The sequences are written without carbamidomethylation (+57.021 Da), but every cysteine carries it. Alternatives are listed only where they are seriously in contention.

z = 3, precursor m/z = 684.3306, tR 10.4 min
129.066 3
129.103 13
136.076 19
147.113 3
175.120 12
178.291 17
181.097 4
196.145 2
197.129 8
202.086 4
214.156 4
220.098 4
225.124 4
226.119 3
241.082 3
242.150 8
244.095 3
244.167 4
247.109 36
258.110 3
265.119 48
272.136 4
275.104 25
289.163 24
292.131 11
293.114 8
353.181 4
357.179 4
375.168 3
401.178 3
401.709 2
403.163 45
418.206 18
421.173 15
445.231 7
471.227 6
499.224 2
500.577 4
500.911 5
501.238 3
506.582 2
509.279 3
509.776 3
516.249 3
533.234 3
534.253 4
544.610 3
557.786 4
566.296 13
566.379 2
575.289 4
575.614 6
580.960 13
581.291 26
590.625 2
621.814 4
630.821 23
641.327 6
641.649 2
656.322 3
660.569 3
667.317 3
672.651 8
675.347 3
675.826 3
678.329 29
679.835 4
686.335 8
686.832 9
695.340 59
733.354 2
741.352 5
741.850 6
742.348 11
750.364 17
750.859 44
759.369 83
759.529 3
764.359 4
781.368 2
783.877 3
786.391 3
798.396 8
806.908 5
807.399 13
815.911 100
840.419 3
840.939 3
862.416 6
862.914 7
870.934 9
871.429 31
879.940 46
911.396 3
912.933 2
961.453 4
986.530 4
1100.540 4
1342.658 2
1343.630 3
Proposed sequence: EYQLQEENKSLRDENR (0.99)
Calculated monoisotopic mass: 2049.9716 Da | Precursor mass error: -0.8 ppm | Backbone bonds with an ion: 13 of 15 | Protein match: Protein chibby homolog 2 (Cby2, Q32MG2) | Protein's organism: Mus musculus | Neutral mass: 2049.970 Da
Fragment assignments: 175.120 = y1; 289.163 = y2; 418.206 = y3; 533.234 = y4; 401.709 = y6 2+; 445.231 = y7 2+; 509.279 = y8 2+; 566.296 = y9 2+; 630.821 = y10 2+; 695.340 = y11 2+; 759.369 = y12 2+; 815.911 = y13 2+; 879.940 = y14 2+; 293.114 = b2; 421.173 = b3; 534.253 = b4; 272.136 = y2-NH3; 401.178 = y3-NH3; 258.110 = y4-H2O 2+; 871.429 = y7-H2O; 557.786 = y9-NH3 2+; 621.814 = y10-H2O 2+; 686.335 = y11-H2O 2+; 686.832 = y11-NH3 2+; 750.364 = y12-H2O 2+; 750.859 = y12-NH3 2+; 806.908 = y13-H2O 2+; 807.399 = y13-NH3 2+; 870.934 = y14-H2O 2+; 275.104 = b2-H2O; 403.163 = b3-H2O; 516.249 = b4-H2O; 265.119 = a2; 678.329 = precursor-H2O 3+; 214.156 = internal-QL-CO; 242.150 = internal-QL; 244.095 = internal-EN; 292.131 = internal-YQ; 136.076 = Imm-Y; 509.776 = y8 2+ isotope

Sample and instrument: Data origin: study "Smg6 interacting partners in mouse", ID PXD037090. The sample comes from Mus musculus. Sample details: material: chromatoid body from testis; genotype: control (Smg6 floxed, Ngn3-Cre negative); extract: DDX4 immunoprecipitation (chromatoid body isolation). Enzyme: trypsin. Peptides were fragmented with HCD and the spectra were recorded on LTQ Orbitrap Elite.